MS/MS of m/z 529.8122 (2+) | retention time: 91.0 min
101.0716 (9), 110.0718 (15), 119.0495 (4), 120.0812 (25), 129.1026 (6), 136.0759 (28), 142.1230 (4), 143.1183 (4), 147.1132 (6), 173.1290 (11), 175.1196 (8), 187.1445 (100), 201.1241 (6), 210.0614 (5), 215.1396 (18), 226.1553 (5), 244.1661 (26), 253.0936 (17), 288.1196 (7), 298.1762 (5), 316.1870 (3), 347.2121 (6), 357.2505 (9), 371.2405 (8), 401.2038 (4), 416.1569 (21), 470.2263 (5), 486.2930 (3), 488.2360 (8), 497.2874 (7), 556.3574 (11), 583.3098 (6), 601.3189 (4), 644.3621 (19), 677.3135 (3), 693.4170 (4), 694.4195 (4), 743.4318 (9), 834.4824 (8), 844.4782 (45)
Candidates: {"TITVSAELPK": "99%"}
Modified residues: none
Elemental formula: C47H83N11O16
Theoretical neutral mass: 1057.6019 Da
Error: +7.5 ppm
Share of listed intensity explained: 57%
Bond coverage: 7 of 9
Protein match: Cell adhesion molecule CEACAM5 (CEACAM5, P06731)
Organism: Homo sapiens
Stretches of unproven order: T1-I2, S5-A6
What each peak is: 129.1026 is y1-H2O | 147.1132 is y1 | 173.1290 is internal-TV-CO | 187.1445 is a2 | 201.1241 is internal-TV | 215.1396 is b2 | 226.1553 is y2-H2O | 244.1661 is y2 | 288.1196 is internal-SAE | 298.1762 is b3-H2O | 316.1870 is b3 | 357.2505 is y3 | 401.2038 is internal-SAEL | 486.2930 is y4 | 644.3621 is y6 | 743.4318 is y7 | 844.4782 is y8

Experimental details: The origin of the sample is Homo sapiens. Sample details: material: stimulated saliva; extract: LysC and trypsin digest; method: nano-LC C18 reversed phase, Q Exactive HF, top12 DDA HCD. Proteins were digested with trypsin. Ions fragmented via HCD.